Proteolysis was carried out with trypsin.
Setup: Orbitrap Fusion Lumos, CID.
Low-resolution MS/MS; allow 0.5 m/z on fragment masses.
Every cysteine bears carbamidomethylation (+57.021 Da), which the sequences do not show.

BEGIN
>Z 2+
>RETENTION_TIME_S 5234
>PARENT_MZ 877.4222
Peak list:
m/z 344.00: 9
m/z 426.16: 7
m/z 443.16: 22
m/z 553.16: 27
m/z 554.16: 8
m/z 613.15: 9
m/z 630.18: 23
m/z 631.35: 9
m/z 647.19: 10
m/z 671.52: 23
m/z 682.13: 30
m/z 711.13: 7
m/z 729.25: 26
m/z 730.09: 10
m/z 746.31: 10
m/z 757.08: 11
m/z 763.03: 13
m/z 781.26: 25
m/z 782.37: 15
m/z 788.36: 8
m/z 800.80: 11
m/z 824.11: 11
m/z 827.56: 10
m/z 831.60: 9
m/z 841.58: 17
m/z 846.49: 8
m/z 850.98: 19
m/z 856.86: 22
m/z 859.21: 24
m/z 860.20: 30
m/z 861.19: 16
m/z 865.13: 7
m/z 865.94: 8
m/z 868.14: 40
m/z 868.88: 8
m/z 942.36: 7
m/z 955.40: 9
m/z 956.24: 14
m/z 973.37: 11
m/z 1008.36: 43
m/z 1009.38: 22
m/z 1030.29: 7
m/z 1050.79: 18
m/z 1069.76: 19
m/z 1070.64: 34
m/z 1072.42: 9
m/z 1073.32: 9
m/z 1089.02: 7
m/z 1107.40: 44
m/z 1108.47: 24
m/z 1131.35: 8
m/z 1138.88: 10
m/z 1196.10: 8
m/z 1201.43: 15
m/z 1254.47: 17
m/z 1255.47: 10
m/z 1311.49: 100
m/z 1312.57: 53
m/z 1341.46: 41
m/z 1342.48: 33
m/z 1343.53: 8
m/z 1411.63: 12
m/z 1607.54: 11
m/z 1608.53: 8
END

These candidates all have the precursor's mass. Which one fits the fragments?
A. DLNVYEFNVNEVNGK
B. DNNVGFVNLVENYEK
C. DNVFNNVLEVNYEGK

Candidate B, DNNVGFVNLVENYEK.

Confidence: 99%
Peaks accounted for:
* 344.00 = b3
* 426.16 = b4-NH3
* 443.16 = b4
* 553.16 = y4
* 630.18 = b6-NH3
* 631.35 = b6-NH3 M+1
* 647.19 = b6
* 682.13 = y5
* 729.25 = b7-NH3
* 730.09 = b7-NH3 M+1
* 746.31 = b7
* 763.03 = y13 2+
* 781.26 = y6
* 782.37 = y6 M+1
* 860.20 = b8
* 861.19 = b8 M+1
* 868.14 = precursor-H2O 2+
* 955.40 = b9-H2O
* 956.24 = b9-NH3
* 973.37 = b9
* 1008.36 = y8
* 1009.38 = y8 M+1
* 1072.42 = b10
* 1107.40 = y9
* 1108.47 = y9 M+1
* 1201.43 = b11
* 1254.47 = y10
* 1255.47 = y10 M+1
* 1311.49 = y11
* 1312.57 = y11 M+1
* 1607.54 = b14
* 1608.53 = b14 M+1